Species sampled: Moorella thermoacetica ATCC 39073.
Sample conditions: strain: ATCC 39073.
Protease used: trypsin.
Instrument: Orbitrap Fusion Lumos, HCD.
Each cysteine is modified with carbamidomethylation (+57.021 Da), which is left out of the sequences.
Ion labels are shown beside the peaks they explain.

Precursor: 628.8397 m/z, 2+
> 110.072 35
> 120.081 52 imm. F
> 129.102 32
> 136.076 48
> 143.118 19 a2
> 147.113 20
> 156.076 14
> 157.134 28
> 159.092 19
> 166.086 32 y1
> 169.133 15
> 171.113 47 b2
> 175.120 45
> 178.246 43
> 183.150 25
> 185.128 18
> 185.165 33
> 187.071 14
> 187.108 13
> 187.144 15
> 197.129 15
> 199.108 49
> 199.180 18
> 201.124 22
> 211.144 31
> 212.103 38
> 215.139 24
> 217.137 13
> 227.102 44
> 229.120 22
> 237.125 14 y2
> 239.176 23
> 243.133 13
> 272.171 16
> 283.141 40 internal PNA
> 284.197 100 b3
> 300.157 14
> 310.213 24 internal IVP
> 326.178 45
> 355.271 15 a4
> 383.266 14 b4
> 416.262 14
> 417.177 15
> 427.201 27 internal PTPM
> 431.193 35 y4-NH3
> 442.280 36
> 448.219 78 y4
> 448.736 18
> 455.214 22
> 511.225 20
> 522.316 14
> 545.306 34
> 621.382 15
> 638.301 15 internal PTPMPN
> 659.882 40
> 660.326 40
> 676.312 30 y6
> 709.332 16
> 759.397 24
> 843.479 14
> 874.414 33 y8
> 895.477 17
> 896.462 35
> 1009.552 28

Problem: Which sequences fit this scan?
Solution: VAIVPTPMPNAF
Assignment confidence: 99%
Could also be: none found

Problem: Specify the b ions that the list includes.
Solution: b2, b3 and b4.

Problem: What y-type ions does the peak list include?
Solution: y1, y2, y4, y6 and y8.